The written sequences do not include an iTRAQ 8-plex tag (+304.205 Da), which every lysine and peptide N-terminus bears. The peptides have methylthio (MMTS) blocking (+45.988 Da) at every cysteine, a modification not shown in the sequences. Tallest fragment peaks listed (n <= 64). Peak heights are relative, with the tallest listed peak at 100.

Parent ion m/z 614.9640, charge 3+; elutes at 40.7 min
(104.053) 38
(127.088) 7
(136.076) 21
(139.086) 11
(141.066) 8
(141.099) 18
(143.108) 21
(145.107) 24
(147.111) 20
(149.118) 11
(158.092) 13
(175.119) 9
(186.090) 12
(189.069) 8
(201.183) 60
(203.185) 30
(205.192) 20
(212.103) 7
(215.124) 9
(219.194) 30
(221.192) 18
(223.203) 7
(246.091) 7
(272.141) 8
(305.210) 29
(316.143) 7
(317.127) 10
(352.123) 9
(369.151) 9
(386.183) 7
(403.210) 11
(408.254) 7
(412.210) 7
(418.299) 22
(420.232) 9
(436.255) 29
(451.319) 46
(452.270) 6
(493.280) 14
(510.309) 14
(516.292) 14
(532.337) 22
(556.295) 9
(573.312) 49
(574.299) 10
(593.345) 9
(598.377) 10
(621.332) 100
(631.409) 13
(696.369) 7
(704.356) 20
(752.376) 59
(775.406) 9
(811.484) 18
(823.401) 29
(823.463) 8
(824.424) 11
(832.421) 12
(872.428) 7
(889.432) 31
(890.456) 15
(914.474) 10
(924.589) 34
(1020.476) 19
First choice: MGQMAMGGAMGINNR
Confidence in the match: 0.99
PTMs: only the fixed ones; Bond coverage: 12 of 14; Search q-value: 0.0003; Protein's organism: Homo sapiens; Residues the ladder does not order: G8-A9
What each peak is: {"104.053": "imm. M", "158.092": "y1-NH3", "175.119": "y1", "186.090": "internal GGA", "246.091": "internal MGG", "317.127": "internal GQM", "386.183": "y3-NH3", "403.210": "y3", "408.254": "a1", "436.255": "b1", "493.280": "b2", "516.292": "y4", "573.312": "y5", "593.345": "a3", "621.332": "b3", "704.356": "y6", "752.376": "b4", "823.401": "b5", "832.421": "y8", "889.432": "y9", "1020.476": "y10"}

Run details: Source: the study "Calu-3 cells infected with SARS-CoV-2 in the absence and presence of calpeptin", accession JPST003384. The sample was taken from Homo sapiens. Experimental condition: strain: Calu-3; material: cells. Digestion was done with trypsin. The mass spectrometer was TripleTOF 5600.